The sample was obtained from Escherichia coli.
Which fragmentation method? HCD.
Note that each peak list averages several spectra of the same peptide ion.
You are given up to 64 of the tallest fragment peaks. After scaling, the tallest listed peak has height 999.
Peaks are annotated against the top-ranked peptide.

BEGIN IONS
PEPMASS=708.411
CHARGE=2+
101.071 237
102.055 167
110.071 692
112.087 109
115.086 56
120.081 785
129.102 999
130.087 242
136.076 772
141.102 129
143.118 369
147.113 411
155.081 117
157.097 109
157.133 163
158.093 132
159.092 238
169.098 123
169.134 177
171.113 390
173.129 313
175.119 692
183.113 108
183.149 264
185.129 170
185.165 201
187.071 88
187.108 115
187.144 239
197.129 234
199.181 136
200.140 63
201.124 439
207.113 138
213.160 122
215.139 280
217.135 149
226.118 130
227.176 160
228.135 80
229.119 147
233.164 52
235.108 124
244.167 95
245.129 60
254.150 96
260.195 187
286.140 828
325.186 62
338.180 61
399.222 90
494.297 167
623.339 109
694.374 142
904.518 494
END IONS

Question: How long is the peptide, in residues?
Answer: Length: 13 residues.

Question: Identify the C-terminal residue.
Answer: Lysine (K)

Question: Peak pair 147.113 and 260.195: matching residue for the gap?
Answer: The step is 113.082; leucine or isoleucine (L/I) has residue mass 113.084 and matches it.

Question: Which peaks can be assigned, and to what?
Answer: 147.11: y_1, 260.20: y_2, 494.30: y_4, 623.34: y_5, 694.37: y_6, 904.52: y_8, 171.11: b_2, 286.14: b_3, 399.22: b_4, 129.10: y_1-H2O, 130.09: y_1-NH3, 143.12: a_2, 102.06: imm E, 120.08: imm F

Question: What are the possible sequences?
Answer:
  VADILPLAESFLK	very high, 99%

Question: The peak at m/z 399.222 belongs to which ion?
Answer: m/z 399.222 is labelled b_4, which refers to the first 4 residues (VADI), charge 1+.

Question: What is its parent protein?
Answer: Propionate catabolism operon regulatory protein (prpR, P77743), residues 402 to 414.

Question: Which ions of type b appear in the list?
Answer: b2, b3 and b4.